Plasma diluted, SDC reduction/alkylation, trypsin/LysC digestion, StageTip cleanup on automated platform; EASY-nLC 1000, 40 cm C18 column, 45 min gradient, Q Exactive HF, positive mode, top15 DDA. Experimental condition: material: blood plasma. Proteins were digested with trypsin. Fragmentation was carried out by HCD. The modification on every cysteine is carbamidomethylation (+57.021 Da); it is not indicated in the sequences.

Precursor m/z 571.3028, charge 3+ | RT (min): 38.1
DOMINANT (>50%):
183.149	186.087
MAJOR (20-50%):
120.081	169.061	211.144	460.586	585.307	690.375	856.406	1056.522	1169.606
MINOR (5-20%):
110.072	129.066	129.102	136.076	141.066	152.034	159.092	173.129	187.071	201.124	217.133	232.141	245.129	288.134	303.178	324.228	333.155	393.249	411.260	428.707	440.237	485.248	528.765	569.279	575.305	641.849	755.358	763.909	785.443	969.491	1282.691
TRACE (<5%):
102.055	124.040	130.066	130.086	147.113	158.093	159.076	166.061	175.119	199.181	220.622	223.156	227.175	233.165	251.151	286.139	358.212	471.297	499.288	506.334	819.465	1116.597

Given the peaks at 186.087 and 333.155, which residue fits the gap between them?
Subtraction gives 147.068, which matches the residue mass of phenylalanine (F) (147.068).

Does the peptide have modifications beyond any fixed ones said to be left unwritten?
None to report.

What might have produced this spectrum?
GQFPILSITWEHAGR
How sure: firm, 99%
Also possible: -

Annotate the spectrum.
102.055 (imm. E), 110.072 (imm. H), 120.081 (imm. F), 129.066 (int AG), 158.093 (a2), 159.092 (imm. W), 169.061 (b2-NH3), 173.129 (int LS-CO), 175.119 (y1), 183.149 (int PI-CO), 186.087 (b2), 199.181 (int IL-CO), 201.124 (int LS), 211.144 (int PI), 217.133 (int FP-CO), 220.622 (y4 2+), 227.175 (int IL), 232.141 (y2), 245.129 (int FP), 288.134 (int TW), 303.178 (y3), 324.228 (int PIL), 333.155 (b3), 358.212 (int FPI), 411.260 (int PILS), 428.707 (y7 2+), 440.237 (y4), 460.586 (y12 3+), 471.297 (int FPIL), 485.248 (y8 2+), 528.765 (y9 2+), 569.279 (y5), 585.307 (y10 2+), 641.849 (y11 2+), 690.375 (y12 2+), 755.358 (y6), 763.909 (y13 2+), 856.406 (y7), 969.491 (y8), 1056.522 (y9), 1169.606 (y10), 1282.691 (y11)